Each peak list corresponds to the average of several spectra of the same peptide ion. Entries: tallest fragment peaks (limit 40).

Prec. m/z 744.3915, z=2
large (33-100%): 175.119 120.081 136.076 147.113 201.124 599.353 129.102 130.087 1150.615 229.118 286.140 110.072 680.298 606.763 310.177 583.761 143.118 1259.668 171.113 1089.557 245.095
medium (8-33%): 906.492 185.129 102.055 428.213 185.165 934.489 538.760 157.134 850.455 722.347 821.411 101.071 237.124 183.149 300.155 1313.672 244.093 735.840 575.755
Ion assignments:
147.113: y1 +K
310.177: y2 +Y
1089.557: y9
1259.668: y11 +GI
229.118: b2 +VE
286.140: b3 +G
821.411: b8
934.489: b9 +L
129.102: y1-H2O
130.087: y1-NH3
201.124: a2
906.492: a9
143.118: internal GI-CO
171.113: internal GI
300.155: internal EGI
102.055: imm E
120.081: imm F
136.076: imm Y
Peptide candidates:
* VEGIDVVSLPFYK and a sodium ion in place of a proton (+21.982 Da), position not fixed by the fragments 0.99
From protein: tRNA sulfurtransferase (thiI, P77718) | Organism: Escherichia coli

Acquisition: The sample under study is from Escherichia coli. The peptide ions were fragmented by HCD.